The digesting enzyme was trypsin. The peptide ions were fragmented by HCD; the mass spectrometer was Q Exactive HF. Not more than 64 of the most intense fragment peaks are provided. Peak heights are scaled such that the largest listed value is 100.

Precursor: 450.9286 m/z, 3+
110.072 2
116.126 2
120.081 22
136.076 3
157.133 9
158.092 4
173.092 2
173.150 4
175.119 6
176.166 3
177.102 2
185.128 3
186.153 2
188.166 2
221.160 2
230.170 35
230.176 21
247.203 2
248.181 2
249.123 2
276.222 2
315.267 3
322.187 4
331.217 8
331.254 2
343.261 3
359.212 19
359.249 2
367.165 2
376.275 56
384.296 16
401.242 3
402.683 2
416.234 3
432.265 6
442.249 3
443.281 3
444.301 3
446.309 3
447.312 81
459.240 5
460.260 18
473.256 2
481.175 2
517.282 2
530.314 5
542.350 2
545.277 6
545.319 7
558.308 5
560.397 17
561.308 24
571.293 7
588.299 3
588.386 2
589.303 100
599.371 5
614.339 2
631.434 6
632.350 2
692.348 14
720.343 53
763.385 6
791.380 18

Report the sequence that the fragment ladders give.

Given a precursor m/z of 450.9286 and a charge of 3+, the neutral mass equals 1349.764 Da.

y series (read from the C-terminus; start 19.018, water plus a proton):
y1 376.275: +357.257 = K(+229.16)
y2 447.312: +71.037 = A
y3 560.397: +113.085 = L/I
y4 631.434: +71.037 = A
From the last y ion to the intact peptide (MH+): 719.34 = a stretch of undetermined residues

For the b series, read from the N-terminus and start from a proton (1.007):
b1 359.212: +358.205 = E with the terminal +229.16
b2 460.260: +101.048 = T
b3 589.303: +129.043 = E
b4 720.343: +131.040 = M
b5 791.380: +71.037 = A
From the last b ion to the whole peptide (MH+, less water): 541.38 = a stretch of undetermined residues

The peptide in the match is [TMT6plex]-ETEMALAK[TMT6plex], at 1349.763 Da by calculation. Note that the steps do not separate L from I.

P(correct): 99%
Peaks accounted for:
376.28: y1
447.31: y2
560.40: y3
631.43: y4
359.21: b1
460.26: b2
589.30: b3
720.34: b4
791.38: b5
359.25: y1-NH3
442.25: b2-H2O
571.29: b3-H2O
331.22: a1
432.27: a2
561.31: a3
692.35: a4
763.39: a5
157.13: int. AL-CO
185.13: int. AL
230.17: whole tag